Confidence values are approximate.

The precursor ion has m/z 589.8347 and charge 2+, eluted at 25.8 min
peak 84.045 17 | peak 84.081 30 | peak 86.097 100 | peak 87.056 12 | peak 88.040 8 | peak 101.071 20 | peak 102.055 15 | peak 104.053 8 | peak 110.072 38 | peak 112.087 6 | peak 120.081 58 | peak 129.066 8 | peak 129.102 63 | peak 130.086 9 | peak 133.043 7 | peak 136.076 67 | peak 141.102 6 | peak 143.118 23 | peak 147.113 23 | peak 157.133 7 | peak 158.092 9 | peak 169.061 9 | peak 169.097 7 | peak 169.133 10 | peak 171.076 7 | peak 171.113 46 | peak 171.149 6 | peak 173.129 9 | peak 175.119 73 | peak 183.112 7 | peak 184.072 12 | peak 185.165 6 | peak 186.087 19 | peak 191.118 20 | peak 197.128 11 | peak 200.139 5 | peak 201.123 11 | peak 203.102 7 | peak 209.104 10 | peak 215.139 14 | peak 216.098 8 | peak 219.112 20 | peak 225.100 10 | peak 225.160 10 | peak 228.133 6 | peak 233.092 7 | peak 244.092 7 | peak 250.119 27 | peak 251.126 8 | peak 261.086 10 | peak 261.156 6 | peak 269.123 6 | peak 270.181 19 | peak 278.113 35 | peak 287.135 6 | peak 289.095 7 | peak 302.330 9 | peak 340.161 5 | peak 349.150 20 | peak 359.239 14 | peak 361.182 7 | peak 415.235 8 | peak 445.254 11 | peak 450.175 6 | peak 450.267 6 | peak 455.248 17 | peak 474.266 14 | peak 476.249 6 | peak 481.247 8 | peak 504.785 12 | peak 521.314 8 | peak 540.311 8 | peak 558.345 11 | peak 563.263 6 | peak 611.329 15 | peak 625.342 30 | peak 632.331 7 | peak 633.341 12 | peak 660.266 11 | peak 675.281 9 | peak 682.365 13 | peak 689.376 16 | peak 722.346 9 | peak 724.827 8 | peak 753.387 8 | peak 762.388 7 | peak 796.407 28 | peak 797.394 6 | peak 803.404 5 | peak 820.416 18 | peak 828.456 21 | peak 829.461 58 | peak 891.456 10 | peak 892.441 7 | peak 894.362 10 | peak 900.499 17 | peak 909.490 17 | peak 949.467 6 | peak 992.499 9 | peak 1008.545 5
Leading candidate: VAVLNAHLADR
Confidence: 99%
Other contenders: none found
Modified residues: none; Chemical formula: C51H87N17O15; Intensity explained: 30%; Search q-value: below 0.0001; Protein's organism: Giardia duodenalis; Measured neutral mass: 1177.655 Da
What each peak is:
175.119 → y1
361.182 → y3
474.266 → y4
611.329 → y5
682.365 → y6
796.407 → y7
909.490 → y8
455.248 → y8^2
1008.545 → y9
504.785 → y9^2
171.113 → b2
270.181 → b3
158.092 → y1-NH3
143.118 → a2
86.097 → immonium L/I
87.056 → immonium N
88.040 → immonium D
110.072 → immonium H
112.087 → immonium R-NH3

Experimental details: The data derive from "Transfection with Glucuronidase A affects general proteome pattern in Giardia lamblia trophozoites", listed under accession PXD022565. The origin of the sample is Giardia duodenalis assemblage B. Recorded for this sample: strain: WBC6; material: trophozoites; genotype: wild type (untransfected); medium: modified TYI-S-33. Cleavage enzyme: trypsin. MS instrument: Q Exactive HF | fragmentation: HCD.